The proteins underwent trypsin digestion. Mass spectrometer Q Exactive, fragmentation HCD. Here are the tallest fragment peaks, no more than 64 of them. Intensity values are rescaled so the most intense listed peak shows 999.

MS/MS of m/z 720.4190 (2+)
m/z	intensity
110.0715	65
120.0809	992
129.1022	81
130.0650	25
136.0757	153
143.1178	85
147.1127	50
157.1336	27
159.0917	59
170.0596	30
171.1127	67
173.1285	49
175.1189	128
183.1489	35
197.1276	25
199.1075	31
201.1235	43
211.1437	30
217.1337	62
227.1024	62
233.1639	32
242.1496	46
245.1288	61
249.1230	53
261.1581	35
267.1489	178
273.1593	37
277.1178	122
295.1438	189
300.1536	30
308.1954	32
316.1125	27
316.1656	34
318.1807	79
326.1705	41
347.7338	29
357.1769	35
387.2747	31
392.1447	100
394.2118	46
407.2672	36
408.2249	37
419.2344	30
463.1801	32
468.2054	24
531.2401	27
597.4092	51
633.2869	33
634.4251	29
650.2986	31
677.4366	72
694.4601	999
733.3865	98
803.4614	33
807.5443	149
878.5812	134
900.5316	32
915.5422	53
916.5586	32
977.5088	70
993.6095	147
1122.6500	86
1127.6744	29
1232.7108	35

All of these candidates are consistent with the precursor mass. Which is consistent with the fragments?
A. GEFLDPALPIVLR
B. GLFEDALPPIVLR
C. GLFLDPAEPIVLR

Answer: B (GLFEDALPPIVLR). b and y ion matches: 5 for A, 12 for B and 6 for C.

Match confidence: secure
Assignments:
| m/z | ion |
|---|---|
| 120.08 | F immonium |
| 143.12 | a2 |
| 171.11 | b2 |
| 175.12 | y1 |
| 183.15 | internal-LP-28 |
| 211.14 | internal-LP |
| 233.16 | internal-LF-28 |
| 249.12 | internal-FE-28 |
| 261.16 | internal-LF |
| 277.12 | internal-FE |
| 300.15 | internal-DAL |
| 308.20 | internal-LPP |
| 316.11 | internal-EDA |
| 318.18 | b3 |
| 347.73 | y6(2+) |
| 387.27 | y3 |
| 392.14 | internal-FED |
| 407.27 | internal-PPIV |
| 463.18 | internal-FEDA |
| 597.41 | y5 |
| 633.29 | b6 |
| 677.44 | y6-17 |
| 694.46 | y6 |
| 807.54 | y7 |
| 878.58 | y8 |
| 993.61 | y9 |
| 1122.65 | y10 |